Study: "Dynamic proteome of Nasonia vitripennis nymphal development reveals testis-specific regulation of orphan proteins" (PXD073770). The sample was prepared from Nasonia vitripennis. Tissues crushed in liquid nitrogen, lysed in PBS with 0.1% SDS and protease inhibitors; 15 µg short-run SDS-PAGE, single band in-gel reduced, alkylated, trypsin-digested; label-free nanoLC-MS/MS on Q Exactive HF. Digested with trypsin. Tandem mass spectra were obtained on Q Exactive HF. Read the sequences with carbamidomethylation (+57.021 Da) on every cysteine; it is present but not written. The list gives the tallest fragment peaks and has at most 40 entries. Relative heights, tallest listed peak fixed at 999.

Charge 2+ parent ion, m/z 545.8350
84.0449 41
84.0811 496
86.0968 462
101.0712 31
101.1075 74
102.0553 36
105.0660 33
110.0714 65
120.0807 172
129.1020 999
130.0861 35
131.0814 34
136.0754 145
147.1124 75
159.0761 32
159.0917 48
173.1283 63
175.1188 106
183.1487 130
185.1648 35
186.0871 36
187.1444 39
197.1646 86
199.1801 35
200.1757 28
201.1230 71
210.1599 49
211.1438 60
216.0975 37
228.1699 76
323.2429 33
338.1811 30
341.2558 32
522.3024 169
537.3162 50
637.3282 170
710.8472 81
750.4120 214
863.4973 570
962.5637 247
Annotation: y1 +R = 175.1188, y2 +Y = 338.1811, y4 +AL = 522.3024, y5 +D = 637.3282, y6 +L = 750.4120, y7 +L = 863.4973, y8 +V = 962.5637, b2 +KV = 228.1699, b3 +L = 341.2558, b2-H2O = 210.1599, b2-NH3 = 211.1438, b3-H2O = 323.2429, a1 = 101.1075, a2 = 200.1757, prec-NH3²⁺ = 537.3162, immonium K-NH3 = 84.0811, immonium L/I = 86.0968, immonium Y = 136.0754
Rank 1: KVLLDALYR, confident, 99%
Precursor error: +0.7 ppm; Matched intensity: 58%; Bonds covered: 7 of 8; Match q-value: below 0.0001; Organism: Nasonia vitripennis; Measured neutral mass: 1089.655 Da; Residues whose order the peaks leave open: A6-L7